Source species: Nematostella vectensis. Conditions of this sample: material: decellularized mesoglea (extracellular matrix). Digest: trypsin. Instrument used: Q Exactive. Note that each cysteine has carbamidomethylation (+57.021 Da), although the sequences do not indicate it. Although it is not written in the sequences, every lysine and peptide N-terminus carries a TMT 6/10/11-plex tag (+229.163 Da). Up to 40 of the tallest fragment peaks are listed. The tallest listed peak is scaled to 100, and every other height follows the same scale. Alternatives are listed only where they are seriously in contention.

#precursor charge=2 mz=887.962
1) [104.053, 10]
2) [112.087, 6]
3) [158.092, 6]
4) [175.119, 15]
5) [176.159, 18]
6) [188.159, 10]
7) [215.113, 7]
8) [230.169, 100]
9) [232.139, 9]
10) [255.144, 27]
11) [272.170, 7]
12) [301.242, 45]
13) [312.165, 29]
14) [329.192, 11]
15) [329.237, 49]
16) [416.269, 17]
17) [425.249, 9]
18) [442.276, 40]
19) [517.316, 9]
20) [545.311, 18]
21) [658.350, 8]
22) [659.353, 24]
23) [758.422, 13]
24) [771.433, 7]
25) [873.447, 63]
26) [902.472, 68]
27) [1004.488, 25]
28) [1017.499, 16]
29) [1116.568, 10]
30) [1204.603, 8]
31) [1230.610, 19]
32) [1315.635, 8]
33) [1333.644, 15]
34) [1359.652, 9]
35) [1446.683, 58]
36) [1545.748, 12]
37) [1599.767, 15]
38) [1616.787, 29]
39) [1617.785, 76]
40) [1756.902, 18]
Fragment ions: 175.119 = y_1+ +R; 272.170 = y_2+ +P; 329.192 = y_3+ +G; 442.276 = y_4+ +L; 658.350 = y_6+ +SE; 771.433 = y_7+ +L; 902.472 = y_8+ +M; 1017.499 = y_9+ +D; 1116.568 = y_10+ +V; 1230.610 = y_11+ +N; 1359.652 = y_12+ +E; 1446.683 = y_13+ +S; 329.237 = b_1+ +V; 416.269 = b_2+ +S; 545.311 = b_3+ +E; 659.353 = b_4+ +N; 758.422 = b_5+ +V; 873.447 = b_6+ +D; 1004.488 = b_7+ +M; 1204.603 = b_9+ +LS; 1333.644 = b_10+ +E; 158.092 = y_1-NH3+; 255.144 = y_2-NH3+; 312.165 = y_3-NH3+; 425.249 = y_4-NH3+; 1315.635 = b_10-H2O+; 301.242 = a_1+; 517.316 = a_3+; 104.053 = imm M; 112.087 = imm R-NH3; 230.169 = intact tag
Best candidate: VSENVDMLSELGPR (0.99)
Molecular formula: C72[13C]4H128N19[15N]O26S
Monoisotopic mass: 1773.9134 Da
Explained intensity: 79%
Bonds covered: 13 of 13
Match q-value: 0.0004
From protein: Virilizer N-terminal domain-containing protein (NEMVEDRAFT_v1g205936, A7S2V5)
Species: Nematostella vectensis